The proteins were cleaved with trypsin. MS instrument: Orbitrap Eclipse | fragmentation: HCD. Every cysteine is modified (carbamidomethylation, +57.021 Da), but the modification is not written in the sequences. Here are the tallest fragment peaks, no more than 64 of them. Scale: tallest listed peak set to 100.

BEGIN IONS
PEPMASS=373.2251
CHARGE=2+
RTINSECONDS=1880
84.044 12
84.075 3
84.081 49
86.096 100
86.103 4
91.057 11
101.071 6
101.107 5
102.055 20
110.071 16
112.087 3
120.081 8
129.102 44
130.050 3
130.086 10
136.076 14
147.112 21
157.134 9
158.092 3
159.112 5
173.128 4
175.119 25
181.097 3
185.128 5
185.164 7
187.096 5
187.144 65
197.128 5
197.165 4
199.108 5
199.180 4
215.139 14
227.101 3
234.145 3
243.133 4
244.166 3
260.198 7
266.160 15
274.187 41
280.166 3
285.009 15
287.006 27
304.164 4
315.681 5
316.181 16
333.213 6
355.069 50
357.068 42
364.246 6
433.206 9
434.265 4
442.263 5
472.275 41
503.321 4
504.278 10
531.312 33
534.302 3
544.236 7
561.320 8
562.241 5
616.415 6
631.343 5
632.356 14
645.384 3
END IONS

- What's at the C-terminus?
  Lysine, i.e. K.

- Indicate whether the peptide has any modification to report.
  Nope.

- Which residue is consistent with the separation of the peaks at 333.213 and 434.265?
  Taking the difference yields 101.052, in agreement with threonine (T), residue mass 101.048.

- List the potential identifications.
  TIPTVSK
Match probability: 95%
Alternatives: none in contention

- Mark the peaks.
  * 147.112 = y1
* 234.145 = y2
* 333.213 = y3
* 434.265 = y4
* 531.312 = y5
* 266.160 = y5^2
* 215.139 = b2
* 129.102 = y1-H2O
* 130.086 = y1-NH3
* 197.128 = b2-H2O
* 187.144 = a2
* 84.081 = Imm-K-NH3
* 86.096 = Imm-L/I
* 101.107 = Imm-K

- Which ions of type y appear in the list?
  y1, y2, y3, y4 and y5.